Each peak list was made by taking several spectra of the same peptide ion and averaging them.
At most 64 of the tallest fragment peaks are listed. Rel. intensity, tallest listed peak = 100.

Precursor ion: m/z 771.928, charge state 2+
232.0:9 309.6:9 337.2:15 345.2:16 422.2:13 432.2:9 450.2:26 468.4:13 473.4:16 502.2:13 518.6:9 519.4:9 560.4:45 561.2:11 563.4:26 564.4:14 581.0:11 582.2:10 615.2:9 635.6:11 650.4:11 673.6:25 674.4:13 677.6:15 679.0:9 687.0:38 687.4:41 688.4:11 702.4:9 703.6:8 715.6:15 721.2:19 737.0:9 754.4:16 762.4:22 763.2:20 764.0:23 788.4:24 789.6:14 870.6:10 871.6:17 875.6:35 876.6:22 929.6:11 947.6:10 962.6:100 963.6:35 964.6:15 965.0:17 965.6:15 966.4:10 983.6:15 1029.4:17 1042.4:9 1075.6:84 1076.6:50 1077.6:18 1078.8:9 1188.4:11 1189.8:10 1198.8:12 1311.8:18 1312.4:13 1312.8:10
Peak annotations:
- y2+, 232.0
- b4-H2O+, 337.2
- y3+, 345.2
- b5-H2O+, 450.2
- b5+, 468.4
- y4+, 473.4
- y5+, 560.4
- b6-H2O+, 563.4
- b7-H2O+, 650.4
- y6+, 673.6
- y6+ 13C, 674.4
- y13++, 687.0
- y14++, 715.6
- y7+, 788.4
- y7+ 13C, 789.6
- b9+, 870.6
- y8+, 875.6
- y8+ 13C, 876.6
- y9+, 962.6
- y9+ 13C, 963.6
- b10-H2O+, 965.6
- b10-H2O+ 13C, 966.4
- b10+, 983.6
- y10+, 1075.6
- y10+ 13C, 1076.6
- b12+, 1198.8
- b13+, 1311.8
Proposed sequence: IGPSILSSDLSQLGR
Est. probability: 0.99
Other contenders: none in contention
Calculated mass: 1541.8413 Da
Explained intensity: 59%
Order not fixed by the main ion series: P3-I5, G14-R15

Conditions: The biological material was derived from Danio rerio. Fragmentation used: CID. Expect fragment mass errors of up to 0.5 m/z.